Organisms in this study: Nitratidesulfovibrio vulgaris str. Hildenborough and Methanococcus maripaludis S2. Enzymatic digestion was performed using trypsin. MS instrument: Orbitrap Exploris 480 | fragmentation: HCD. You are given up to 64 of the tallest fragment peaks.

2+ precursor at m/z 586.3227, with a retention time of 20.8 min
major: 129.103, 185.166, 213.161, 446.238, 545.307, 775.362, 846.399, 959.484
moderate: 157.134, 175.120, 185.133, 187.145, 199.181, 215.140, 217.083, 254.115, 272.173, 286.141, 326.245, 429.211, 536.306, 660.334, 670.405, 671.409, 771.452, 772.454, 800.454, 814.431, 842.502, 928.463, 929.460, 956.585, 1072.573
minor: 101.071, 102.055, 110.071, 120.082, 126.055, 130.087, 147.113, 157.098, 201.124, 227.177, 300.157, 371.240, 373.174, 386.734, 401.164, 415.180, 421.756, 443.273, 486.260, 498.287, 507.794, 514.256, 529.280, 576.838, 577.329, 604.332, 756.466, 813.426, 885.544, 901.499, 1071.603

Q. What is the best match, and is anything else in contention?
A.
1. VLIADDVPSSR (prob. 99%)

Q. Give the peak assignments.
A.
175.120 → y1
446.238 → y4
545.307 → y5
660.334 → y6
775.362 → y7
846.399 → y8
959.484 → y9
1072.573 → y10
213.161 → b2
326.245 → b3
429.211 → y4-NH3
185.166 → a2
199.181 → int(LI-CO)
227.177 → int(LI)
300.157 → int(IAD)

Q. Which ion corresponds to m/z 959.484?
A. At m/z 959.484: y9, corresponding to the last 9 residues (IADDVPSSR), charge 1+.

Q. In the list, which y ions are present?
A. y1, y4, y5, y6, y7, y8, y9 and y10.

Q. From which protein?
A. Response regulator (DVU_2580, Q728M3, Nitratidesulfovibrio vulgaris), residues 773 to 783.

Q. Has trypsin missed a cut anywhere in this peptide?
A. No missed sites.